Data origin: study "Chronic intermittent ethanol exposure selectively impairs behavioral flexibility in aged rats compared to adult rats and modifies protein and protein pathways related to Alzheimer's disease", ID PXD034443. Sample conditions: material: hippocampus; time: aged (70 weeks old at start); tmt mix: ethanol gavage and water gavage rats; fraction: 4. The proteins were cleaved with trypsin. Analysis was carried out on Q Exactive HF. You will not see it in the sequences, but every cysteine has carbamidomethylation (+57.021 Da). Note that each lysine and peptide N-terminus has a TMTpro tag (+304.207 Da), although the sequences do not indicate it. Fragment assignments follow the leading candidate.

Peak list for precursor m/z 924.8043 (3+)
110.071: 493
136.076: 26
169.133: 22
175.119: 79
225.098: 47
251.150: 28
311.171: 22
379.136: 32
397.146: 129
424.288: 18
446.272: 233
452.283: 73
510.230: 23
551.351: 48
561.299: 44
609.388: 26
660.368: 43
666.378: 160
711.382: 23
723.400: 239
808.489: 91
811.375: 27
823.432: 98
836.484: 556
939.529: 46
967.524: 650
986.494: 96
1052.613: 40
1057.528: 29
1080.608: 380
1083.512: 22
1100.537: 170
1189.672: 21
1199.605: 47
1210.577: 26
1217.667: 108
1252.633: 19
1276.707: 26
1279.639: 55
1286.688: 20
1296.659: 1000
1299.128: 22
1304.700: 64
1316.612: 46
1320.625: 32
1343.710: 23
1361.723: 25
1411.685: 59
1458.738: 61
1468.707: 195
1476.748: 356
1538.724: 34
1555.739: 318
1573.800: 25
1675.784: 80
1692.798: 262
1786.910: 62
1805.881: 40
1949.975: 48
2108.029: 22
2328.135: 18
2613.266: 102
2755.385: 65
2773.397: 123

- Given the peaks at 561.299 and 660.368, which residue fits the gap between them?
  Observed difference: 99.069. Matching residue: valine (V). Residue mass: 99.068.

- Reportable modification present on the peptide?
  Nope.

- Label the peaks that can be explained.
  y1 175.119
y4 446.272
y5 561.299
y6 660.368
y7 823.432
y8 986.494
y9 1100.537
y10 1199.605
y11 1296.659
y12 1411.685
y13 1468.707
y14 1555.739
y15 1692.798
y16 1805.881
b1 452.283
b2 551.351
b3 666.378
b4 723.400
b5 836.484
b6 967.524
b7 1080.608
b8 1217.667
b9 1304.700
b10 1361.723
b11 1476.748
b12 1573.800
b14 1786.910
b15 1949.975
y9-NH3 1083.512
y11-NH3 1279.639
y14-NH3 1538.724
y15-NH3 1675.784
b9-H2O 1286.688
b10-H2O 1343.710
b11-H2O 1458.738
a1 424.288
a5 808.489
a6 939.529
a7 1052.613
a8 1189.672
a9 1276.707
int HS 225.098
int IH 251.150
int PVN 311.171
int HSGD 397.146
imm. H 110.071
imm. Y 136.076

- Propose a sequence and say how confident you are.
  FVDGLMIHSGDPVNYYVDTAVR 99%